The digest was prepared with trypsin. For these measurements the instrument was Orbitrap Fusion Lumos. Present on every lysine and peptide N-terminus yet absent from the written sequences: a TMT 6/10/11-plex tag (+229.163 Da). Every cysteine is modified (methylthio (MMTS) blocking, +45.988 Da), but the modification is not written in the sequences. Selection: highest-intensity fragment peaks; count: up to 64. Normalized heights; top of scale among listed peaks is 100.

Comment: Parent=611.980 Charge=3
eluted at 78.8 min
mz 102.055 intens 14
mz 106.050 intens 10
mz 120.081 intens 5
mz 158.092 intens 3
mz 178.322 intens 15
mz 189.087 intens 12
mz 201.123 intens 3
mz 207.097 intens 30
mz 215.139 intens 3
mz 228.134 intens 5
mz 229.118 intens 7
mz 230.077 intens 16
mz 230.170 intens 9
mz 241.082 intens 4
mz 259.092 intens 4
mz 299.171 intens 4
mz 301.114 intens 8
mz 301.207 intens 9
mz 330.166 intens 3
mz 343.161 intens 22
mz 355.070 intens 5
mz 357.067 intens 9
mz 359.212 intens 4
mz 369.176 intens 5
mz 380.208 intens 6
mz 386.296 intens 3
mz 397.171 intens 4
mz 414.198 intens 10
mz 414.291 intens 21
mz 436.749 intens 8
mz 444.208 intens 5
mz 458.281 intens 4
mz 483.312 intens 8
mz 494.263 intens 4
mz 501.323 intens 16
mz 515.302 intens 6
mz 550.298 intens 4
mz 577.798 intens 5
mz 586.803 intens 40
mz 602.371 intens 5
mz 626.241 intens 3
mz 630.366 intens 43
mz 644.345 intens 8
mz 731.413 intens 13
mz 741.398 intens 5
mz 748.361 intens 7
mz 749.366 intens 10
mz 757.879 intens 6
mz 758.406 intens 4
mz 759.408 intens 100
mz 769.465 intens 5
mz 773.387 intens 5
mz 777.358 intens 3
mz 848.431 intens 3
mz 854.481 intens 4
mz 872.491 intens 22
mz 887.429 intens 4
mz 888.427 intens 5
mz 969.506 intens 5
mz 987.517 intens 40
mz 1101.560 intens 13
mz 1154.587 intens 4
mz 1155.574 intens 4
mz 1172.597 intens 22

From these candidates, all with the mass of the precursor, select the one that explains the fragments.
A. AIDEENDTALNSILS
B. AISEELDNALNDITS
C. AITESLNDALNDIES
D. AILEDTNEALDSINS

B.

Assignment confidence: 0.99
Peak annotations: immonium E (102.055); y1 (106.050); y2-H2O (189.087); int IS (201.123); y2 (207.097); int IT (215.139); int LN (228.134); int LD (229.118); int DN (230.077); cleaved tag (230.170); int EE-H2O (241.082); int EE (259.092); int NAL (299.171); int DNA (301.114); b1 (301.207); int ISE (330.166); int LDN (343.161); a2 (386.296); int LDNA (414.198); b2 (414.291); int NDIT (444.208); b3-H2O (483.312); b3 (501.323); a4 (602.371); b4 (630.366); a5 (731.413); b5-H2O (741.398); b5 (759.408); b6-H2O (854.481); b6 (872.491); b7-H2O (969.506); b7 (987.517); b8 (1101.560); b9-H2O (1154.587); b9-NH3 (1155.574); b9 (1172.597)